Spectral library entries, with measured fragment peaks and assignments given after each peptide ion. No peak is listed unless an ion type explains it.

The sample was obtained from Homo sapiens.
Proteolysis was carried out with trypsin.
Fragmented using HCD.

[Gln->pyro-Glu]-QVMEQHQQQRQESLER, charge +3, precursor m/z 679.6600
101.072 | 5 (imm(Q)),
102.056 | 6 (imm(E)),
104.053 | 42 (imm(M)),
110.072 | 26 (imm(H)),
175.119 | 40 (y1),
183.113 | 8 (a2),
261.090 | 25 (ME internal),
342.147 | 17 (b3),
459.240 | 7 (y7++),
471.187 | 7 (b4),
504.279 | 17 (y4),
523.275 | 14 (y8++),
565.940 | 7 (y13+++),
578.792 | 5 (y9-NH3++),
587.298 | 34 (y9++),
609.623 | 8 (y14+++),
633.314 | 7 (y5),
642.329 | 8 (y10-H2O++),
642.812 | 6 (y10-NH3++),
651.331 | 94 (y10++),
673.657 | 22 (prec-H2O+++),
673.983 | 35 (prec-NH3+++),
711.349 | 9 (y11-NH3++),
719.861 | 100 (y11++),
736.309 | 7 (b6),
761.377 | 7 (y6),
775.381 | 26 (y12-NH3++),
783.884 | 21 (y12++),
810.866 | 5 (b13++),
839.901 | 15 (y13-NH3++),
848.407 | 35 (y13++),
864.365 | 6 (b7),
913.925 | 15 (y14++)
Confidence: confident

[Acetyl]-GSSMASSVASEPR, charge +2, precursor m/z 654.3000
175.121 | 23 (y1),
256.094 | 91 (b3-H2O),
272.174 | 94 (y2),
274.106 | 49 (b3),
387.135 | 62 (b4-H2O),
405.147 | 51 (b4),
476.182 | 21 (b5),
488.248 | 19 (y4),
559.287 | 53 (y5),
658.355 | 20 (y6),
745.391 | 21 (y7),
832.420 | 100 (y8),
903.455 | 99 (y9)
Confidence: fairly confident

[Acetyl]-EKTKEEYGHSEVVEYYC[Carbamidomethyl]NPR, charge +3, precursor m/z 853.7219
102.055 | 29 (imm(E)),
110.071 | 100 (imm(H)),
133.043 | 26 (imm(C(cam))),
136.076 | 74 (imm(Y)),
175.119 | 33 (y1),
255.148 | 15 (y2-NH3),
272.173 | 21 (y2),
572.768 | 26 (b9++),
607.277 | 24 (b10-H2O++),
616.284 | 30 (b10++),
671.799 | 32 (b11-H2O++),
680.804 | 32 (b11++),
730.334 | 20 (b12++),
872.371 | 35 (y6),
1001.415 | 41 (y7),
1007.470 | 23 (b8),
1100.484 | 47 (y8),
1199.549 | 28 (y9),
1415.636 | 24 (y11)
Confidence: fairly confident

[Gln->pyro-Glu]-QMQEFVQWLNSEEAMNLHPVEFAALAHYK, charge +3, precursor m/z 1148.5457
228.134 | 4 (VQ internal),
240.098 | 6 (QE-H2O internal),
243.080 | 7 (b2),
258.108 | 41 (QE internal),
260.108 | 3 (MQ internal),
277.118 | 3 (EF internal),
301.129 | 5 (HY internal),
310.178 | 5 (y2),
343.143 | 2 (a3),
359.172 | 3 (MNL internal),
371.138 | 63 (b3),
375.202 | 3 (FVQ internal),
405.176 | 12 (QEF internal),
447.235 | 12 (y3),
472.187 | 3 (a4),
483.155 | 3 (b4-NH3),
500.181 | 100 (b4),
518.272 | 8 (y4),
619.254 | 7 (a5),
623.337 | 2 (y11++),
629.240 | 3 (b5-H2O),
631.361 | 3 (y5),
647.250 | 45 (b5),
702.395 | 3 (y6),
746.318 | 16 (b6),
773.433 | 3 (y7),
970.987 | 3 (y17++),
971.487 | 4 (y17++ isotope),
1049.536 | 3 (y9),
1060.458 | 10 (b8),
1079.018 | 4 (y19++),
1079.527 | 6 (y19++ isotope),
1127.531 | 3 (y20-NH3++),
1136.049 | 10 (y20++),
1192.605 | 9 (y21++),
1245.662 | 29 (y11),
1277.114 | 5 (y22-NH3++),
1285.635 | 11 (y22++),
1286.129 | 19 (y22++ isotope),
1341.155 | 9 (y23-NH3++),
1382.721 | 9 (y12),
1383.723 | 10 (y12 isotope),
1399.188 | 3 (y24++),
1399.696 | 9 (y24++ isotope),
1495.800 | 3 (y13)
Confidence: confident